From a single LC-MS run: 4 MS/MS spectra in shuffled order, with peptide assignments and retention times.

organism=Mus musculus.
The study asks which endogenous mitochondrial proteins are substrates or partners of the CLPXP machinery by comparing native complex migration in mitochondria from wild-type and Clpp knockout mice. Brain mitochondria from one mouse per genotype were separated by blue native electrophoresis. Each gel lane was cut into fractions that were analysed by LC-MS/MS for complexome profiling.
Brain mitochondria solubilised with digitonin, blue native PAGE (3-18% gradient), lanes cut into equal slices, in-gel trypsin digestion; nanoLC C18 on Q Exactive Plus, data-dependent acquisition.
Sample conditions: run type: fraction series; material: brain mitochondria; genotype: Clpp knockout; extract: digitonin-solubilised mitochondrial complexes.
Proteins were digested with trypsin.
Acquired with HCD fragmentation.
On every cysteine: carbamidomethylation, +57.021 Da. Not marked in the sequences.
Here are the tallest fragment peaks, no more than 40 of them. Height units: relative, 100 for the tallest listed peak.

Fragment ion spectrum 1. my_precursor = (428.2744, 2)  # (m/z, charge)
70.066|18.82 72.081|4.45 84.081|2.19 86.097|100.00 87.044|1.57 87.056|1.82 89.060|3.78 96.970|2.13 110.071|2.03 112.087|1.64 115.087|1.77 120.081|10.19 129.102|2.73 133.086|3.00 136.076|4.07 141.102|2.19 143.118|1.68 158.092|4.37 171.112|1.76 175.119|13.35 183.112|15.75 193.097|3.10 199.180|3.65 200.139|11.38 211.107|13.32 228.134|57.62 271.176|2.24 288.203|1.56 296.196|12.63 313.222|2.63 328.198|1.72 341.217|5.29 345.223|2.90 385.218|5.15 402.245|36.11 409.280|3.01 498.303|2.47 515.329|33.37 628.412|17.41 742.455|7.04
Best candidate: LNILGGLR 0.99
Interpreted peaks: imm L/I = 86.097, imm N = 87.056, imm R-NH3 = 112.087, int. LG-CO = 143.118, y1-NH3 = 158.092, int. LG = 171.112, y1 = 175.119, a2 = 200.139, b2-NH3 = 211.107, b2 = 228.134, y2-NH3 = 271.176, y2 = 288.203, a3 = 313.222, y3-NH3 = 328.198, b3 = 341.217, y3 = 345.223, y4-NH3 = 385.218, y4 = 402.245, y5-NH3 = 498.303, y5 = 515.329, y6 = 628.412, y7 = 742.455
RT (min): 32.3

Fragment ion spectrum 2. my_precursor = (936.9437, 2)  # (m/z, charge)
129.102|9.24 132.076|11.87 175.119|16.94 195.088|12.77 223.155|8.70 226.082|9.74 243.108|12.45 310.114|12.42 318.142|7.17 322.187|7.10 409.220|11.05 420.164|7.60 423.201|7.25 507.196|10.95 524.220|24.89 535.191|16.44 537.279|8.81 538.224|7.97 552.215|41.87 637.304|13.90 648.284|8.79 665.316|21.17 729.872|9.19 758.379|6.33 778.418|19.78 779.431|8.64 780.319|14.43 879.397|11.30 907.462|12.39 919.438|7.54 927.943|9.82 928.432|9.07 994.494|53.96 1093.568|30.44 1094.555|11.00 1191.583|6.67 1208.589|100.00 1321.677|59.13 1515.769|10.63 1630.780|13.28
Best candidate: NQDGHIDVSEIQQSFR 0.99
Interpreted peaks: y1 = 175.119, int. GH = 195.088, b2-NH3 = 226.082, b2 = 243.108, int. DGH = 310.114, y2 = 322.187, y3 = 409.220, int. DGHI = 423.201, a5 = 524.220, b5-NH3 = 535.191, y4 = 537.279, b5 = 552.215, y12 2+ = 729.872, y13 2+ = 758.379, y6 = 778.418, b7 = 780.319, b8 = 879.397, y7 = 907.462, precursor-H2O 2+ = 927.943, precursor-NH3 2+ = 928.432, y8 = 994.494, y9 = 1093.568, y10 = 1208.589, y11 = 1321.677, y13 = 1515.769, y14 = 1630.780
RT (min): 29.4

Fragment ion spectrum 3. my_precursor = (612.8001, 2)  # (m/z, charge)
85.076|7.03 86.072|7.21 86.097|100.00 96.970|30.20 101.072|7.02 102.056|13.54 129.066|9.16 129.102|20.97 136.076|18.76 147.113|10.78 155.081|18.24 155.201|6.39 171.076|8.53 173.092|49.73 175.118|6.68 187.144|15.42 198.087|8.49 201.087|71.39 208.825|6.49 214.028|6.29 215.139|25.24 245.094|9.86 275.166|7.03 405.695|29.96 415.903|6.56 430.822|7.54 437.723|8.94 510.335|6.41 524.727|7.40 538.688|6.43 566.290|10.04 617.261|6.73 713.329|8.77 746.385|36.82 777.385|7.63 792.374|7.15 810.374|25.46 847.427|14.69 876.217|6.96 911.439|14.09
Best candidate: AEITPM(ox)YGAQK 0.99
Interpreted peaks: imm L/I = 86.097, imm Q = 101.072, imm E = 102.056, int. GA = 129.066, y1-H2O = 129.102, imm Y = 136.076, y1 = 147.113, a2 = 173.092, int. IT-CO = 187.144, b2 = 201.087, int. IT = 215.139, int. PM(ox) = 245.094, y2 = 275.166, y7 2+ = 405.695, y5 = 566.290, y6 = 713.329, y7-CH4SO = 746.385, y7 = 810.374, y8-CH4SO = 847.427, y8 = 911.439
RT (min): 18.4

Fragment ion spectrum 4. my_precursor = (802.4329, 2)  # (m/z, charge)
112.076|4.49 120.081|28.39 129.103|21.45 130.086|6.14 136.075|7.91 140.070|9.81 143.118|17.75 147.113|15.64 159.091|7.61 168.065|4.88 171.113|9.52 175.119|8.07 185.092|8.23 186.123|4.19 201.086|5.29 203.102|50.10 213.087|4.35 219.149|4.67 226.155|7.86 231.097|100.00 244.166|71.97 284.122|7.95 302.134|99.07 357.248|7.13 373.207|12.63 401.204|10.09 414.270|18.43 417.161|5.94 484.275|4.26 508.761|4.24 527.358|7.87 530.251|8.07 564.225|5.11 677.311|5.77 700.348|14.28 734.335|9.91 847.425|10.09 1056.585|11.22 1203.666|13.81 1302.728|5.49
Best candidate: TEAVFSEEALIGIPK 0.99
Interpreted peaks: imm F = 120.081, y1-H2O = 129.103, y1-NH3 = 130.086, int. AV-CO = 143.118, y1 = 147.113, int. AV = 171.113, int. EA = 201.086, a2 = 203.102, b2-H2O = 213.087, y2-H2O = 226.155, b2 = 231.097, y2 = 244.166, b3-H2O = 284.122, b3 = 302.134, y3 = 357.248, a4 = 373.207, b4 = 401.204, y4 = 414.270, int. SEEA = 417.161, y5 = 527.358, y10 = 1056.585, y11 = 1203.666, y12 = 1302.728
RT (min): 36.1